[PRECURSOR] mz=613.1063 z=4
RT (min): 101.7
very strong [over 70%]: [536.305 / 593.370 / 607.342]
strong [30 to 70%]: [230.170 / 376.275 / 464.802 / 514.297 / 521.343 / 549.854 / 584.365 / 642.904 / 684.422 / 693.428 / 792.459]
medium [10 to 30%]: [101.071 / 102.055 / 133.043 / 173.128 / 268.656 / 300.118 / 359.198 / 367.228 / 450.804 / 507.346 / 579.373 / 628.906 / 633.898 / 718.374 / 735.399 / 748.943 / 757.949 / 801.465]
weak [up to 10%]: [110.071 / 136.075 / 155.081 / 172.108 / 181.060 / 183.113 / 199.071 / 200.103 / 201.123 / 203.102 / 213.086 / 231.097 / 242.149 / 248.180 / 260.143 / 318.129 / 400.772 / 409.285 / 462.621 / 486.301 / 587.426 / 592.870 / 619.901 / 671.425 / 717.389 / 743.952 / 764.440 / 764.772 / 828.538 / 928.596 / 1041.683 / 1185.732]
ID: [+229.1629]-K[+229.1629]VNQIGSVTESLQAC[+57.0215]K[+229.1629]
Certainty: 75%
Other contenders: [+229.1629]-K[+229.1629]VNQIGSVTESIQAC[+57.0215]K[+229.1629] 20%
Measured neutral mass: 2448.396 Da
Explained peaks (best match):
y1: 376.28
y2: 536.31
y2++: 268.66
y3: 607.34
y4: 735.40
b1: 587.43
b3++: 400.77
b4: 928.60
b4++: 464.80
b5: 1041.68
b5++: 521.34
b6++: 549.85
b7: 1185.73
b7++: 593.37
b8++: 642.90
b9++: 693.43
b10++: 757.95
b11++: 801.47
y2-NH3++: 260.14
y4-H2O: 717.39
y4-NH3: 718.37
b7-H2O++: 584.37
b8-H2O++: 633.90
b9-H2O++: 684.42
b10-H2O++: 748.94
b11-H2O++: 792.46
internal QA-CO: 172.11
internal VT-CO: 173.13
internal VT-H2O: 183.11
internal QA: 200.10
internal VT: 201.12
internal TE-CO: 203.10
internal TE-H2O: 213.09
internal TE: 231.10
internal QI: 242.15
internal TES-H2O: 300.12
internal TES: 318.13
imm. Q: 101.07
imm. E: 102.06
imm. C(cam): 133.04
whole tag: 230.17

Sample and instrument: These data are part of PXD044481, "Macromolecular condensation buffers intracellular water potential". The sample analysed here came from Mus musculus. Sample details: material: primary lung fibroblasts; tmt channels: control, hypoosmotic, hyperosmotic, low temperature, high temperature (duplicates) mixed in one run. Digestion: trypsin. MS2 spectra: HCD, acquired on Q Exactive.